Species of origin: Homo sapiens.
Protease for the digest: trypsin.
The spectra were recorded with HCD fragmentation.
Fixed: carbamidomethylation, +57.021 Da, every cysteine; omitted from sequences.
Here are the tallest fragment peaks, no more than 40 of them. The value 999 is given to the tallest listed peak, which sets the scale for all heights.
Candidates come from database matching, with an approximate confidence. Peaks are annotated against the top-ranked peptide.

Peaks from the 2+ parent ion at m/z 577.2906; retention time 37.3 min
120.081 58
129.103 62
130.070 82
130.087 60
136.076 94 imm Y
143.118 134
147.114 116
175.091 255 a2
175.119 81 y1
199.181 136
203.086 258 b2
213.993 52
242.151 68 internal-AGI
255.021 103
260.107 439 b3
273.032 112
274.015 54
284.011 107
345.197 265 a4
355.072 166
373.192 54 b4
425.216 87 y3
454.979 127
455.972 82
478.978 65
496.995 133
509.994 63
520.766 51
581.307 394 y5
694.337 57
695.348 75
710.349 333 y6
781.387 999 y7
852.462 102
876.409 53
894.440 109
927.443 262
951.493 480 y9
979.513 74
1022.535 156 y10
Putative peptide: MAGIAQ[Deamidated]GVYSR (confident, 99%)
Molecular formula: C49H80N14O16S
Monoisotopic mass: 1152.5597 Da
Precursor mass error: +6.0 ppm
Explained intensity: 61%
Cleavages seen: 8 of 10
Taxon: Homo sapiens
Precursor neutral mass: 1152.567 Da